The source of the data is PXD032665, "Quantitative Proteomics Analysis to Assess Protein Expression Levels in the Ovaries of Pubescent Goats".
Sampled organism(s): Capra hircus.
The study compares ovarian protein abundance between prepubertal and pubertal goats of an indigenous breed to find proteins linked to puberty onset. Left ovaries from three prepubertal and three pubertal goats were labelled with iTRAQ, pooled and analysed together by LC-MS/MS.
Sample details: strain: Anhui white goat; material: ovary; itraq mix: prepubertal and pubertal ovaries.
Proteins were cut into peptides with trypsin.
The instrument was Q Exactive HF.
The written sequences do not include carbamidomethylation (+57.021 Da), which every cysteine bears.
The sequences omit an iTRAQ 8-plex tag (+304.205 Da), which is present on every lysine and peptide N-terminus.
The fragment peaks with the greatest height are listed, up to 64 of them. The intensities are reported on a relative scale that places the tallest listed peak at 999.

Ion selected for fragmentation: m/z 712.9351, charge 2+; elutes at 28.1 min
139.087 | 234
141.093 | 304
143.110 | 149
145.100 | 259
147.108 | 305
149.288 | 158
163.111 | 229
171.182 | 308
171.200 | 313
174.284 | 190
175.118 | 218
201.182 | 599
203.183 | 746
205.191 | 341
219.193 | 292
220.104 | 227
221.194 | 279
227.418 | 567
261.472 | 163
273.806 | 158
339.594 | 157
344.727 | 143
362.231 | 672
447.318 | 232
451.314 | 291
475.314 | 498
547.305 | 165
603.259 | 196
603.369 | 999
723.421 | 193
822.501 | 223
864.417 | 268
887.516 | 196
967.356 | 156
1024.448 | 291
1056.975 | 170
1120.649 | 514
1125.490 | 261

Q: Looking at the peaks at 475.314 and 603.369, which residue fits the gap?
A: They sit 128.055 apart, and that matches glutamine (Q) (residue mass 128.059).

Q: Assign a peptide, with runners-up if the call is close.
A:
1. GLQVGQSK	almost certain, 98%

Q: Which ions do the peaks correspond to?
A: y1 (451.314), y4 (723.421), b1 (362.231), b2 (475.314), b3 (603.369), b6 (887.516), a2 (447.318)

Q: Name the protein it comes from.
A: Transcription activation suppressor (TASOR, A0A452F7L9), residues 197 to 204.

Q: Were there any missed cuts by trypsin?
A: No.